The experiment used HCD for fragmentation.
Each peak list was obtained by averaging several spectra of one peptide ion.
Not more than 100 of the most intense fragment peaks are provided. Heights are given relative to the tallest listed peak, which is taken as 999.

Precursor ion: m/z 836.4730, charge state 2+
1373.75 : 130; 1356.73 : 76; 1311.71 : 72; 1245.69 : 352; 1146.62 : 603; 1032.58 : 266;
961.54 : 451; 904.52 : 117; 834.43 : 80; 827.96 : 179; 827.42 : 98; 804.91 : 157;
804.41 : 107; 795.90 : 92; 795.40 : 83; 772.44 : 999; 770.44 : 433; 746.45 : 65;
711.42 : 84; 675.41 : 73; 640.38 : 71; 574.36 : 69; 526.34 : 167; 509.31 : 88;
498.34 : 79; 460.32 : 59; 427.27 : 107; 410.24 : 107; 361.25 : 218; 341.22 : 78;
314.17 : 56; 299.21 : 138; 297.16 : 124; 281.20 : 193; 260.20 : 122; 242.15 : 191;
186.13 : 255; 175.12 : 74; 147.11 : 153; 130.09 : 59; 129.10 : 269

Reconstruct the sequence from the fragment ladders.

With a charge of 2+, the precursor at m/z 836.4730 amounts to 1670.931 Da as a neutral molecule.

y series | from C-terminus | start H2O + H+ (19.018):
y1 147.11: +128.09 = K
y2 260.20: +113.09 = L/I
y3 361.25: +101.05 = T
y4 460.32: +99.07 = V
y5 574.36: +114.04 = N
y6 675.41: +101.05 = T
y7 746.45: +71.04 = A
y9 904.52: +158.07 = a gap, perhaps A + S, or G + T
y10 961.54: +57.02 = G
y11 1032.58: +71.04 = A
y12 1146.62: +114.04 = N
y13 1245.69: +99.07 = V
y14 1373.75: +128.06 = Q
Subtracting the last y ion from MH+: 298.19 = residues left unassigned

The b-ion series, read from the N-terminus, with a start of 1.007 (one proton):
b2 186.13: +185.12 = a gap, perhaps G + K
b3 299.21: +113.08 = L/I
b4 427.27: +128.06 = Q
b5 526.34: +99.07 = V
b6 640.38: +114.04 = N
b7 711.42: +71.04 = A
b 1311.71: +600.29 = residues left unassigned
What is left from the last b ion to MH+ less water: 342.22 = residues left unassigned

Combined: [185.12]LQVNAG[158.07]ATNVTLK. These steps give only the mass of each gap. L is written for L/I.

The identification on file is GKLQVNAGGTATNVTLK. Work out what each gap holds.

Gap 185.12 -> GK (185.116)
Gap 158.07 -> GT (158.069)
Peptide mass: 1670.932 Da (calculated).

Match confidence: high, 99%
Annotation:
y1	147.11
y2	260.20
y3	361.25
y4	460.32
y5	574.36
y6	675.41
y7	746.45
y9	904.52
y10	961.54
y11	1032.58
y12	1146.62
y13	1245.69
y14	1373.75
b2	186.13
b3	299.21
b4	427.27
b5	526.34
b6	640.38
b7	711.42
b14	1311.71
y1-H2O	129.10
y1-NH3	130.09
y14-NH3	1356.73
b3-H2O	281.20
b4-NH3	410.24
b5-NH3	509.31
a5	498.34
precursor-NH3++	827.96
int LQ	242.15
int LQV	341.22